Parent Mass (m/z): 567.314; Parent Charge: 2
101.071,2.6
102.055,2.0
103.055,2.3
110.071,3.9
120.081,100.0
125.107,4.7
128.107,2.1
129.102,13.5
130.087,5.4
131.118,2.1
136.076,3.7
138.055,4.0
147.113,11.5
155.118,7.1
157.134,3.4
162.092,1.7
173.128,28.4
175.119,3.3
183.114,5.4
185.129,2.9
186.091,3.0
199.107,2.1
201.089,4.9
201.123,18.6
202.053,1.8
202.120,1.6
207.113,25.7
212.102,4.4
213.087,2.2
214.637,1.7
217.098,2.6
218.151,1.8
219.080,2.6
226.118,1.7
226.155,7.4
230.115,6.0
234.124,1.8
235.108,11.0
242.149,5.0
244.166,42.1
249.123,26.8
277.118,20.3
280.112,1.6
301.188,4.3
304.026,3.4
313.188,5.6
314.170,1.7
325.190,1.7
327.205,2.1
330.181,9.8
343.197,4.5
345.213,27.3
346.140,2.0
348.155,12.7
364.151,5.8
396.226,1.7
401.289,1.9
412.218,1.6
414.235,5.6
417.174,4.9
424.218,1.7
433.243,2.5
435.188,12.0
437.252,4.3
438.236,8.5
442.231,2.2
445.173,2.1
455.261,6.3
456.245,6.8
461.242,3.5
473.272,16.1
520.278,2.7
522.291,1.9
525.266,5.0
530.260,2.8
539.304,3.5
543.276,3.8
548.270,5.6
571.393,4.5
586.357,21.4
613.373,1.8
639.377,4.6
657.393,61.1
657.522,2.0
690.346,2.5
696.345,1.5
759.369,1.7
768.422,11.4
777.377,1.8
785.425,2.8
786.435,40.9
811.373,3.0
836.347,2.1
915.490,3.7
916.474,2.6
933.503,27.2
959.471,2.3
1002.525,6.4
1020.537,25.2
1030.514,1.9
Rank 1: LSFEAIQTPK
Match confidence: 99%
Modified residues: none
Chemical formula: C52H84N12O16
Bonds covered: 9 of 9
Order taken from the database: none
Annotated peaks: 101.071: imm Q; 102.055: imm E; 120.081: imm F; 129.102: y1-H2O; 130.087: y1-NH3; 147.113: y1; 157.134: internal AI-CO; 173.128: a2; 183.114: b2-H2O; 185.129: internal AI; 199.107: internal TP; 201.089: internal EA; 201.123: b2; 202.120: internal QT-CO; 207.113: internal SF-CO; 212.102: internal QT-H2O; 217.098: internal SF-H2O; 226.155: y2-H2O; 230.115: internal QT; 235.108: internal SF; 242.149: internal IQ; 244.166: y2; 249.123: internal FE-CO; 277.118: internal FE; 313.188: internal AIQ; 314.170: internal EAI; 325.190: internal IQT-H2O; 327.205: y3-H2O; 330.181: b3-H2O; 343.197: internal IQT; 345.213: y3; 346.140: internal SFE-H2O; 348.155: internal FEA; 364.151: internal SFE; 414.235: internal AIQT; 435.188: internal SFEA; 442.231: internal EAIQ; 455.261: y4-H2O; 456.245: y4-NH3; 461.242: internal FEAI; 473.272: y4; 520.278: a5; 530.260: b5-H2O; 548.270: b5; 586.357: y5; 639.377: y6-H2O; 657.393: y6; 768.422: y7-H2O; 786.435: y7; 915.490: y8-H2O; 916.474: y8-NH3; 933.503: y8; 1002.525: y9-H2O; 1020.537: y9

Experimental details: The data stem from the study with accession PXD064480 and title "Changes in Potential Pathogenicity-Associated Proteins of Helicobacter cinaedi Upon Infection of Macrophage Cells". The biological source of the sample is Helicobacter cinaedi CCUG 18818 = ATCC BAA-847. The sample: strain: ATCC BAA-847. Protein cleavage by trypsin. The mass spectrometer used for acquisition was Q Exactive HF.